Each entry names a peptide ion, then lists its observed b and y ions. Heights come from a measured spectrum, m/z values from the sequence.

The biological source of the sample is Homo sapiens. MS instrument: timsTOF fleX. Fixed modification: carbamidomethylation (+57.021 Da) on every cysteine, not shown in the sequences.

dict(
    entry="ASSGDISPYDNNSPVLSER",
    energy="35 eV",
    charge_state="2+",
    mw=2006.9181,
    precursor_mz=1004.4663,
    peak_mz=[391.194,531.241,618.273,700.399,878.389,1130.544,1390.660,1477.692],
    y=[43,55,7,100,20,23,32,22],
    ion=["y3+","b6+","b7+","y6+","b9+","y10+","y12+","y13+"]
)

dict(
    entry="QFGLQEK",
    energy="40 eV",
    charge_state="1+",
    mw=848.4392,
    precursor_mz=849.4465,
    peak_mz=[333.156,446.240,574.298,574.320,721.388],
    y=[55,47,46,53,100],
    ion=["b3+","b4+","b5+","y5+","y6+"]
)

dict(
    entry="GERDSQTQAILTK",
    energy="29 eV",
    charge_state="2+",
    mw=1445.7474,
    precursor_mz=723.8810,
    peak_mz=[361.245,545.366,989.563,1086.517,1199.601],
    y=[100,42,89,37,53],
    ion=["y3+","y5+","y9+","b10+","b11+"]
)

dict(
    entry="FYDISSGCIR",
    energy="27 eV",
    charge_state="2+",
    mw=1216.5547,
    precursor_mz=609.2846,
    peak_mz=[311.139,426.166,505.255,539.250,592.287,679.319,792.403,907.430,1070.494],
    y=[62,29,82,64,42,74,85,100,36],
    ion=["b2+","b3+","y4+","b4+","y5+","y6+","y7+","y8+","y9+"]
)

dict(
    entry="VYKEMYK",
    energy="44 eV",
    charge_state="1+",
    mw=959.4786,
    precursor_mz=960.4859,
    peak_mz=[310.176,391.234,441.217,520.277,570.259,651.317,698.354,814.380,861.417],
    y=[15,61,62,93,100,18,58,67,21],
    ion=["y2+","b3+","y3+","b4+","y4+","b5+","y5+","b6+","y6+"]
)

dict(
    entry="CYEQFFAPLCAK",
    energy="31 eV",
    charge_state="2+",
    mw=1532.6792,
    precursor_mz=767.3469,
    peak_mz=[218.150,324.101,378.181,453.144,581.202,588.317,659.354,728.271,806.423,875.339,946.376,953.491,1043.429,1081.550,1156.513,1210.593,1387.581],
    y=[27,23,15,44,48,74,44,35,100,33,42,58,11,21,10,10,10],
    ion=["y2+","b2+","y3+","b3+","b4+","y5+","y6+","b5+","y7+","b6+","b7+","y8+","b8+","y9+","b9+","y10+","b11+"]
)